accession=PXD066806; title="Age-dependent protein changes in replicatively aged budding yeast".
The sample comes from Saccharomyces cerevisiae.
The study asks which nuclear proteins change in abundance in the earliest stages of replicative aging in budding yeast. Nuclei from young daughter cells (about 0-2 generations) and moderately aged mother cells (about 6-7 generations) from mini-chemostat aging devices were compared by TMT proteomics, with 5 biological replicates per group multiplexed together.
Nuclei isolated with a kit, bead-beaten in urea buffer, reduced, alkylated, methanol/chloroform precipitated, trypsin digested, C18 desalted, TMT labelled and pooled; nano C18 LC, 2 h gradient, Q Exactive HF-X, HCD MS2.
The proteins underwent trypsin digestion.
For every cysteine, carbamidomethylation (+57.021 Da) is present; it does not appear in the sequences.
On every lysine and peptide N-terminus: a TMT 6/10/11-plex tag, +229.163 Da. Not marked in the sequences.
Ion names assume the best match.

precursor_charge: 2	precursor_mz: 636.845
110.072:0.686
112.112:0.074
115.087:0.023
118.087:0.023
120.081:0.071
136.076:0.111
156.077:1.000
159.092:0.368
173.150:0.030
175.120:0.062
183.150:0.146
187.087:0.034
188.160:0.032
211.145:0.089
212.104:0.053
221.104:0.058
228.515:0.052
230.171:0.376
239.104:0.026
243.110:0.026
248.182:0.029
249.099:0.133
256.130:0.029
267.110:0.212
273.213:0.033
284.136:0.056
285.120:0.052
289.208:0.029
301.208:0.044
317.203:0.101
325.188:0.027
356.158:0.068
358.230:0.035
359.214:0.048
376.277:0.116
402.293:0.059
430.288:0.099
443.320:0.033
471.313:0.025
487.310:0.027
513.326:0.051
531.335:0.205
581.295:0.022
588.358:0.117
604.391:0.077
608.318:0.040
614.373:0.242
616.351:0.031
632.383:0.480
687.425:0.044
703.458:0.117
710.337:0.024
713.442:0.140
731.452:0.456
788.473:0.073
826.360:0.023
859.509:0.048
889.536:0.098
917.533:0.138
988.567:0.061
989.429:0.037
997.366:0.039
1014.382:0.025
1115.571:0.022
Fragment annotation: 110.07 imm(H), 156.08 y1, 159.09 imm(W), 230.17 cleaved tag, 267.11 y2-H2O, 285.12 y2, 289.21 a1, 317.20 b1, 356.16 y3, 402.29 a2, 430.29 b2, 513.33 b3-H2O, 531.34 b3, 604.39 a4, 614.37 b4-H2O, 632.38 b4, 703.46 a5, 713.44 b5-H2O, 731.45 b5, 889.54 a6, 917.53 b6, 988.57 b7
Top candidate: SLTTVWAEH (prob. 0.99)
Modified residues: only the fixed ones
Molecular formula: C55[13C]4H90N13[15N]O17
Calculated mass: 1271.6713 Da
Explained intensity: 71%
Bond coverage: 8 of 8
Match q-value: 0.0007
Source protein: Large ribosomal subunit protein uL3 (RPL3, P14126)
Position in protein: 101-109
Taxon: Saccharomyces cerevisiae
Specificity: one end was not made by the enzyme